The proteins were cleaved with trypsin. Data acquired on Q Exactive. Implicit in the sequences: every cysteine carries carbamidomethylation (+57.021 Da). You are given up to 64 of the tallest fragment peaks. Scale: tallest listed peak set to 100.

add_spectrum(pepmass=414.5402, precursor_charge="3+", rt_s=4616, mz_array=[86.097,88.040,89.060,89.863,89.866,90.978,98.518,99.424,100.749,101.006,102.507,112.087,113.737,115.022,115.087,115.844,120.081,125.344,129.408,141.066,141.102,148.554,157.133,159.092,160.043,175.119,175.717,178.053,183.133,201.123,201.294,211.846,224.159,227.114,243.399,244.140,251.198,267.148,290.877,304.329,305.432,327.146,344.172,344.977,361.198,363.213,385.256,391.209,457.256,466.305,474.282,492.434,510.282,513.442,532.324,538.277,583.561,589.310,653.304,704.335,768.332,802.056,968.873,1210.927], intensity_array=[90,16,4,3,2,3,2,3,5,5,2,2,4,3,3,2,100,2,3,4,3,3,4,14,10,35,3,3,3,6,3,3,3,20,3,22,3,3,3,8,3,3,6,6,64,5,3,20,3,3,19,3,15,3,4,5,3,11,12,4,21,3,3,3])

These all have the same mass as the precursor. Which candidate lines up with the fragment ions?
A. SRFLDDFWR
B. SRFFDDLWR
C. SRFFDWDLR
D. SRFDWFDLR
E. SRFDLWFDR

Candidate B, SRFFDDLWR.

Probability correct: 99%
Fragment matches: imm. L/I = 86.10 | imm. D = 88.04 | imm. R-NH3 = 112.09 | imm. F = 120.08 | imm. W = 159.09 | y1 = 175.12 | b2-NH3 = 227.11 | b2 = 244.14 | y2-NH3 = 344.17 | y2 = 361.20 | a3 = 363.21 | b3 = 391.21 | y3-NH3 = 457.26 | y3 = 474.28 | a4 = 510.28 | b4 = 538.28 | y4 = 589.31 | b5 = 653.30 | y5 = 704.34 | b6 = 768.33